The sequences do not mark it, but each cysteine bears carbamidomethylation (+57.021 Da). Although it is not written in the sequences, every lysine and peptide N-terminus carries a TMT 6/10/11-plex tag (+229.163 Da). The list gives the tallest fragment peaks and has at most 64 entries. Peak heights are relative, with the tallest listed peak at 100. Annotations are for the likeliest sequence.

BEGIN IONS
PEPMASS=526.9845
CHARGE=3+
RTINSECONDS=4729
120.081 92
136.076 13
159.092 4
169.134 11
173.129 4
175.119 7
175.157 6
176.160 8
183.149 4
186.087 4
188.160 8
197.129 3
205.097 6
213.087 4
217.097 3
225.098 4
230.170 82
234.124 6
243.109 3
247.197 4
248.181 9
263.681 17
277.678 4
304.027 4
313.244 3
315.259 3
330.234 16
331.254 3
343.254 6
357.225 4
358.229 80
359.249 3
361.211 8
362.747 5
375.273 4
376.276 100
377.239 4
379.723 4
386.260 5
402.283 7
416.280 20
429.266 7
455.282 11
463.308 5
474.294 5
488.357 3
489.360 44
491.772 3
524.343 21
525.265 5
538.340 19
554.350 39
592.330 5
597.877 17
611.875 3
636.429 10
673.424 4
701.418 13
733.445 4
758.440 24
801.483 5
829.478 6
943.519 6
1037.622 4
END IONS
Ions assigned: 376.276 [y(1)], 489.360 [y(2)], 636.429 [y(3)], 358.229 [b(1)], 455.282 [b(2)], 554.350 [b(3)], 701.418 [b(4)], 758.440 [b(5)], 829.478 [b(6)], 943.519 [b(7)], 359.249 [y(1)-NH3], 733.445 [y(4)-NH3], 330.234 [a(1)], 673.424 [a(4)], 801.483 [a(6)], 169.134 [internal PV-CO], 186.087 [internal AN], 197.129 [internal PV], 205.097 [internal FG], 243.109 [internal GAN], 120.081 [immonium F], 230.170 [intact tag]
Likeliest peptide: QPVFGANFIK
P(correct): 99%
Mods: only the fixed ones
Calculated monoisotopic mass: 1577.9335 Da
Mass error: -1.2 ppm
Explained intensity: 67%
Bond coverage: 9 of 9
Protein match: WW domain-binding protein 2 (Wbp2, P97765)
Position in protein: 84-93
Protein's organism: Mus musculus
Precursor neutral mass: 1577.932 Da
Order not fixed by the main ion series: none

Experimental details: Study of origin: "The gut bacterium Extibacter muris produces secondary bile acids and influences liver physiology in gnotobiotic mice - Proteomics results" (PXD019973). The sample material stems from Mus musculus. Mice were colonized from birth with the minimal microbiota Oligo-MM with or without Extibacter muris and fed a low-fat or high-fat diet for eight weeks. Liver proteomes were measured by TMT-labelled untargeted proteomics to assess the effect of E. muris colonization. Conditions of this sample: material: liver. Digest: trypsin. The instrument was Q Exactive HF.